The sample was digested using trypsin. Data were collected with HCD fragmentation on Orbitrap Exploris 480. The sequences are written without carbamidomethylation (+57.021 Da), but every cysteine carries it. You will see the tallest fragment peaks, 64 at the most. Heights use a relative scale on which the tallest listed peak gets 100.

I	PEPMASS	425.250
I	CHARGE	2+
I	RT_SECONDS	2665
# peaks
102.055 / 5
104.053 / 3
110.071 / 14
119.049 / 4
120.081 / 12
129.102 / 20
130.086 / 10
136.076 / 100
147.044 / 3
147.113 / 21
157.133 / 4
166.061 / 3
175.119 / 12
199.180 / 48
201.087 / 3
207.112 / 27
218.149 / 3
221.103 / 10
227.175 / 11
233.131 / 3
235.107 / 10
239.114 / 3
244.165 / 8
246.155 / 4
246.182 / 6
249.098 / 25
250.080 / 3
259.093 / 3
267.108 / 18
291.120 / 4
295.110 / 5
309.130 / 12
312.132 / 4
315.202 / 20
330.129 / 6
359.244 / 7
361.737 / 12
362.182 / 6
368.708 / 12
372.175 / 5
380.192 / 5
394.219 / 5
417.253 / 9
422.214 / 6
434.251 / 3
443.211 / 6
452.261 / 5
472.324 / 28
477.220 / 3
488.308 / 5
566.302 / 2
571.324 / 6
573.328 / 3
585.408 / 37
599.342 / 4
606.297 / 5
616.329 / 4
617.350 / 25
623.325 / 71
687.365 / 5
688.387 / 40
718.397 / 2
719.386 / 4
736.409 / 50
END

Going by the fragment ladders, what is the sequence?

For precursor m/z 425.250 and charge 2+: neutral mass 848.485 Da.

y series from the C-terminal end, starting value H2O + H+ (19.018):
y1 147.113: +128.095 = K
y2 218.149: +71.036 = A
y3 315.202: +97.053 = P
y4 452.261: +137.059 = H
y5 566.302: +114.041 = N
y6 623.325: +57.023 = G
y7 736.409: +113.084 = L/I
Remainder from the last y ion to MH+: 113.08 = L/I

So the match is ILGNHPAK, and its mass works out to 848.487 Da. Caveat: nothing in these steps tells L from I.

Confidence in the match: 99%
Ion assignments:
* 110.071 = immonium H
* 129.102 = y1-H2O
* 130.086 = y1-NH3
* 147.113 = y1
* 199.180 = a2
* 218.149 = y2
* 227.175 = b2
* 309.130 = int(GNH)
* 315.202 = y3
* 368.708 = y7 2+
* 422.214 = int(LGNH)
* 434.251 = y4-H2O
* 452.261 = y4
* 566.302 = y5
* 606.297 = y6-NH3
* 623.325 = y6
* 719.386 = y7-NH3
* 736.409 = y7